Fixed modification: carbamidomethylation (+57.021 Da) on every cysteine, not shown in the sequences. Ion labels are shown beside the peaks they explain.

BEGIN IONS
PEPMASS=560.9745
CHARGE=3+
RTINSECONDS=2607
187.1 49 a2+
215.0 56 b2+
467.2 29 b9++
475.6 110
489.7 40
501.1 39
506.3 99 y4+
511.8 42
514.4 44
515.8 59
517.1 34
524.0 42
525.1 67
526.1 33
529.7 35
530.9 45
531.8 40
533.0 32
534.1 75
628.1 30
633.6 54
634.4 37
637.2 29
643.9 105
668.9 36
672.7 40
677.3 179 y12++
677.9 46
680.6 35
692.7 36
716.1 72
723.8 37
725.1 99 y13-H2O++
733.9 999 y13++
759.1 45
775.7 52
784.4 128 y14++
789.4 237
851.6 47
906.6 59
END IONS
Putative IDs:
#1 LTISKDTSSNQVFLK [98%]
Modified residues: none | Formula: C74H125N19O25 | Calculated mass: 1679.9094 Da | Error: -4.6 ppm | Explained intensity: 49% | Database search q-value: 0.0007 | Protein match: Anti-human Fc gamma receptor III 3G8 gamma heavy chain variable region (Q811U5) | Position in protein: 69-83 | Residues whose order the peaks leave open: S4-S9, N10-Q11, V12-K15

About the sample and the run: Species in the dataset: Mus musculus and Rattus norvegicus. The sample: material: brain membrane fraction; genotype: HA-NLGN1 knock-in; treatment: affinity purification with anti-HA-NLGN1; method: Orbitrap Elite, CID top10. Peptides were produced with trypsin as the protease. Peptides were fragmented with CID. Low-resolution MS/MS; allow 0.5 m/z on fragment masses.